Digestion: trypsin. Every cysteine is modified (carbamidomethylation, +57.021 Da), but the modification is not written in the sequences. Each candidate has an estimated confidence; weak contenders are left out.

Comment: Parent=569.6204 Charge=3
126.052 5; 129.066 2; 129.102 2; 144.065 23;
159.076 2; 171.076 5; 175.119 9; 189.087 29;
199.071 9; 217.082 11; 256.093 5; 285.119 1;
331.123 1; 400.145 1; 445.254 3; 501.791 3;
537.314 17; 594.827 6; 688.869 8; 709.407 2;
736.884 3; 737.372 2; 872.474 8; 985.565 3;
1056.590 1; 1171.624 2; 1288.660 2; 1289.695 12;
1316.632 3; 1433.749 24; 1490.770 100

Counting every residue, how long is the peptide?
16 amino acid residues.

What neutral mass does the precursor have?
Applying (m/z − 1.00728) × 3 yields 1705.839 Da.

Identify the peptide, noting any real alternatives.
DTGGSTDAIYRPNAIR (prob. 0.99)

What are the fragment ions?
{"internal-TG": 159.076, "y1": 175.119, "a2": 189.087, "b2-H2O": 199.071, "b2": 217.082, "b3-H2O": 256.093, "b4": 331.123, "b5-H2O": 400.145, "y7^2+": 445.254, "y8^2+": 501.791, "y9^2+": 537.314, "y10^2+": 594.827, "y12^2+": 688.869, "y6-NH3": 709.407, "y14-H2O^2+": 736.884, "y14-NH3^2+": 737.372, "y7-NH3": 872.474, "y8-NH3": 985.565, "y9-NH3": 1056.590, "y10-NH3": 1171.624, "y11": 1289.695, "y13": 1433.749, "y14": 1490.770}

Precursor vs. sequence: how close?
+0.6 ppm, based on a calculated m/z of 569.6201.

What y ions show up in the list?
y1, y7, y8, y9, y10, y11, y12, y13 and y14.

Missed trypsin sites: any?
Zero.

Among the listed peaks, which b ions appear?
b2 and b4.